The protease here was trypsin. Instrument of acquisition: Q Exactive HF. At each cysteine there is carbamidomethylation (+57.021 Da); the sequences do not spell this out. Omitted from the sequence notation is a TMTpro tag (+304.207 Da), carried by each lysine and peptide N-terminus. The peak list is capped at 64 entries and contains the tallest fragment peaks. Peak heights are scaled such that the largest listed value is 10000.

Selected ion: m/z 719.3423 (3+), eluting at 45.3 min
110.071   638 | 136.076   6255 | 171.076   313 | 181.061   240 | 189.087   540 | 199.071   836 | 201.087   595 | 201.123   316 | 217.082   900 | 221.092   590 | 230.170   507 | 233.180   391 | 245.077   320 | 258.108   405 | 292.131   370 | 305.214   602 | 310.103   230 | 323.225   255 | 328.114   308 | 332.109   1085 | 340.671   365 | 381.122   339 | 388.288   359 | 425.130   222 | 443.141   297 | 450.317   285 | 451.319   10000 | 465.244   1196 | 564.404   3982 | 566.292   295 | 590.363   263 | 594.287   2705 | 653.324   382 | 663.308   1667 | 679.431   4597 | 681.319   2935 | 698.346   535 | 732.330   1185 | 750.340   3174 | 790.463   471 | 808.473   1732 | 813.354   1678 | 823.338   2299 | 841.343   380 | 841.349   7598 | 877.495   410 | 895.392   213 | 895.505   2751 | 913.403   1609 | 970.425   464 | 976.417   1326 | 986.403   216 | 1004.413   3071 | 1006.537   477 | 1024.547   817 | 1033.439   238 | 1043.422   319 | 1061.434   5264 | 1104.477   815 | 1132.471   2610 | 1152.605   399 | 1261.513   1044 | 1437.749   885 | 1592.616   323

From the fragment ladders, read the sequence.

The precursor m/z of 719.3423 at charge 3+ translates to a neutral mass of 2155.005 Da.

y series, read from the C-terminus, beginning at water plus a proton (19.018):
y1 451.319: +432.301 = K(+304.21)
y2 564.404: +113.085 = L/I
y3 679.431: +115.027 = D
y4 808.473: +129.042 = E
y5 895.505: +87.032 = S
y6 1024.547: +129.042 = E
y? 1152.605: +128.058 = a gap that could be Q, or A + G
Remainder from the last y ion to MH+: 1003.41 = an unresolved gap

We read the b series from the N-terminus, starting from a proton (1.007):
b1 465.244: +464.237 = C(+57.02) with the terminal +304.21
b2 594.287: +129.043 = E
b3 681.319: +87.032 = S
b4 841.349: +160.030 = C(+57.02)
b5 1004.413: +163.064 = Y
b6 1061.434: +57.021 = G
b7 1132.471: +71.037 = A
b8 1261.513: +129.042 = E
b? 1592.616: +331.103 = an unresolved gap
Last b -> MH+ - H2O (whole peptide): 545.39 = a gap that could be K(+304.21) + L/I

Answer: the peptide is CESCYGAESEDIK, with calculated mass 2155.006 Da. The mass differences alone cannot distinguish L from I.

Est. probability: 99%
Explained peaks: 136.08 is imm(Y), 189.09 is internal ES-CO, 199.07 is internal ES-H2O, 201.09 is internal AE, 217.08 is internal ES, 221.09 is internal YG, 245.08 is internal ED, 258.11 is internal GAE, 292.13 is internal YGA, 305.21 is tag ion, 332.11 is internal SED, 381.12 is internal CYG, 451.32 is y1, 465.24 is b1, 564.40 is y2, 566.29 is a2, 594.29 is b2, 653.32 is a3, 663.31 is b3-H2O, 679.43 is y3, 681.32 is b3, 790.46 is y4-H2O, 808.47 is y4, 813.35 is a4, 823.34 is b4-H2O, 841.35 is b4, 877.50 is y5-H2O, 895.51 is y5, 976.42 is a5, 986.40 is b5-H2O, 1004.41 is b5, 1006.54 is y6-H2O, 1024.55 is y6, 1033.44 is a6, 1043.42 is b6-H2O, 1061.43 is b6, 1104.48 is a7, 1132.47 is b7, 1152.61 is y8, 1261.51 is b8, 1592.62 is b11